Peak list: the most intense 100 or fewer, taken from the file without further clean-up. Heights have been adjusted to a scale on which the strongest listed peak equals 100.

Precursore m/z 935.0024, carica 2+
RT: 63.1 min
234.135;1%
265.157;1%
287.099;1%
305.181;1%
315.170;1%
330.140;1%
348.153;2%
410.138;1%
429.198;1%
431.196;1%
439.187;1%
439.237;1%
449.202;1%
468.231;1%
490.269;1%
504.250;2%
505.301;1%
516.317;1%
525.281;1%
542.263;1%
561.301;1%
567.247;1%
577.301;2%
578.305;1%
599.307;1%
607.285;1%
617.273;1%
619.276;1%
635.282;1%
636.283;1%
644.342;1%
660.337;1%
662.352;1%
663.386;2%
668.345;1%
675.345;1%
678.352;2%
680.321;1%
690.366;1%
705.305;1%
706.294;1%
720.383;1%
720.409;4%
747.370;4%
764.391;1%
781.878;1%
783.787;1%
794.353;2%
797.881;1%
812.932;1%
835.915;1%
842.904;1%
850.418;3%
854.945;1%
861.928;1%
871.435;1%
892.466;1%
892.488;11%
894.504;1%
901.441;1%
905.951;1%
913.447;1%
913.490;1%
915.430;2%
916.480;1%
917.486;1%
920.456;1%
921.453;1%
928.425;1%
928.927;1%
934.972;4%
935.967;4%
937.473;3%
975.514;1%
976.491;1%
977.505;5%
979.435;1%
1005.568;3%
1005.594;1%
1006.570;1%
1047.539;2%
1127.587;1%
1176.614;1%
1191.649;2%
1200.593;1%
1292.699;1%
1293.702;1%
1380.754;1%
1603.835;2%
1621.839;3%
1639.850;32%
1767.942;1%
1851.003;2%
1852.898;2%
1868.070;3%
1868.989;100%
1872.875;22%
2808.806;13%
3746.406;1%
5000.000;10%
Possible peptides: {"TKPYSTWIATGFALNAK": "70%", "TKPYSTWLATGFALNAK": "20%"}
Measured neutral mass: 1867.990 Da
Fragment matches, assuming the first:
516.317  y5
663.386  y6
720.409  y7
892.488  y9
1005.568  y10
1191.649  y11
1292.699  y12
690.366  y13 2+
1639.850  y15
1767.942  y16
490.269  b4
577.301  b5
678.352  b6
977.505  b8
315.170  y3-NH3
1621.839  y15-H2O
660.337  b6-H2O
668.345  b12-H2O 2+
1868.989  p
348.153  PYS internal
449.202  PYST internal
635.282  PYSTW internal
578.305  b5 iso1
1006.570  y10 iso1
1293.702  y12 iso1

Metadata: organism=Adineta vaga. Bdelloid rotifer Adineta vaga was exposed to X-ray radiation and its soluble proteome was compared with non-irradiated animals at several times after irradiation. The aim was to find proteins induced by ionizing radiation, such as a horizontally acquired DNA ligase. Digestion was done with trypsin. What were the spectra measured on? timsTOF Pro.